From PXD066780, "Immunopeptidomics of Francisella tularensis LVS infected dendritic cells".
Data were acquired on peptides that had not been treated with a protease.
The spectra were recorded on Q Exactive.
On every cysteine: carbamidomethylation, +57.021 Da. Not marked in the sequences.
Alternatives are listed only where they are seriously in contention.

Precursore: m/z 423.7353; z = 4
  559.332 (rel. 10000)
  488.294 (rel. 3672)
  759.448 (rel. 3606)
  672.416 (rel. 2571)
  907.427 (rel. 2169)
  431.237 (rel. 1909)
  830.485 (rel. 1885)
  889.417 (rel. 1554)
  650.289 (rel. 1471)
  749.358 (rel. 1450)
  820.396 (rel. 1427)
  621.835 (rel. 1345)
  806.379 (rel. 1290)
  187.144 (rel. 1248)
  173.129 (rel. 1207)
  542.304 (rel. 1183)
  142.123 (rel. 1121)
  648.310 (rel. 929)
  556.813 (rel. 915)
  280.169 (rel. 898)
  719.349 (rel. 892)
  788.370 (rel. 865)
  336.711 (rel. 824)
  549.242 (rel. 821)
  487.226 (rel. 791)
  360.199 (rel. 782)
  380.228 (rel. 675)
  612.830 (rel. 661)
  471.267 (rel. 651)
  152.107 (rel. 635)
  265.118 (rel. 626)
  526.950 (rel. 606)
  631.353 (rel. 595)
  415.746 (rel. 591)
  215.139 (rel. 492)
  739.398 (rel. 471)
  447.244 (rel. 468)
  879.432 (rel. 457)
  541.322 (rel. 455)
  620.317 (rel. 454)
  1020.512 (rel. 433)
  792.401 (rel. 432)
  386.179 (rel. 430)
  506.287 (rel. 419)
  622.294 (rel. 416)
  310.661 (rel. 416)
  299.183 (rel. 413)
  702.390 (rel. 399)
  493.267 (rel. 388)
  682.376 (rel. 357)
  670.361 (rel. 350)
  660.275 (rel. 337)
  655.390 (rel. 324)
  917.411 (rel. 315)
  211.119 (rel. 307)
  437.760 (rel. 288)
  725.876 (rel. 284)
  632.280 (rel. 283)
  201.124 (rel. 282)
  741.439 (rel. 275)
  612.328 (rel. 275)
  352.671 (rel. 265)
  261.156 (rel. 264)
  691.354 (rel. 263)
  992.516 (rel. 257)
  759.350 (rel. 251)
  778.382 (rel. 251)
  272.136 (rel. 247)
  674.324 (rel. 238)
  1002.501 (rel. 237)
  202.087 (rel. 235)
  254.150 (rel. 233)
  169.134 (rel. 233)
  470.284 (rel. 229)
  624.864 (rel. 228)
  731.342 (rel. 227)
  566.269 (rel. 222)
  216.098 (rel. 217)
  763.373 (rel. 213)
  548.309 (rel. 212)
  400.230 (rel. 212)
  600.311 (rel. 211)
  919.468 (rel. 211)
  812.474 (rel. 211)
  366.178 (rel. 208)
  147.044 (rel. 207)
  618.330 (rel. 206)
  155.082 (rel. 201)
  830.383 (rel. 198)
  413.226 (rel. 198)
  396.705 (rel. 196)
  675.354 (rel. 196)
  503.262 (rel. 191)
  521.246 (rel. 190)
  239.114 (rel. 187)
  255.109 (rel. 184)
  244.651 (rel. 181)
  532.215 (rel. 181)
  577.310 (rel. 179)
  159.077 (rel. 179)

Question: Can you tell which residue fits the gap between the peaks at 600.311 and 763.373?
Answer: Peak-to-peak difference 163.062; matches tyrosine (Y), residue mass 163.063.

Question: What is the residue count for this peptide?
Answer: 15 amino acid residues.

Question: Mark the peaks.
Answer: y2 +NK 261.156; y4 +AR 488.294; y4^2 244.651; y5 +A 559.332; y5^2 280.169; y6 +L 672.416; y6^2 336.711; y7 +S 759.448; y7^2 380.228; y8 +A 830.485; y8^2 415.746; y11^2 +RYV 624.864; y12^2 +D 682.376; y13^2 +N 739.398; y13^3 493.267; y14^3 +T 526.950; b2 +LT 215.139; b5 +NDR 600.311; b6 +Y 763.373; b9 +VAS 1020.512; y3-NH3 400.230; y4-H2O 470.284; y4-NH3 471.267; y5-NH3 542.304; y6-NH3 655.390; y7-H2O 741.439; y8-H2O 812.474; b9-H2O 1002.501; a2 187.144; a9 992.516; AS internal 159.077; SL-CO internal 173.129; SL internal 201.124; TN internal 216.098; DR internal 272.136; AAR internal 299.183; NDR internal 386.179; AARN internal 413.226; TNDR internal 487.226; NDRY internal 549.242

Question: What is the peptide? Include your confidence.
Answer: LTNDRYVASLAARNK
How sure: 0.99

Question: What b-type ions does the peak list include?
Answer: b2, b5, b6 and b9.

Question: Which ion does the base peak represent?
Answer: The ion at m/z 559.332 is y5, corresponding to the last 5 residues (AARNK), charge 1+.

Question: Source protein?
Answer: Interleukin-6 receptor subunit beta (Il6st, Q00560, Mus musculus), residues 389 to 403.

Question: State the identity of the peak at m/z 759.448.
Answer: You are looking at y7 at m/z 759.448, which corresponds to the last 7 residues (SLAARNK), charge 1+.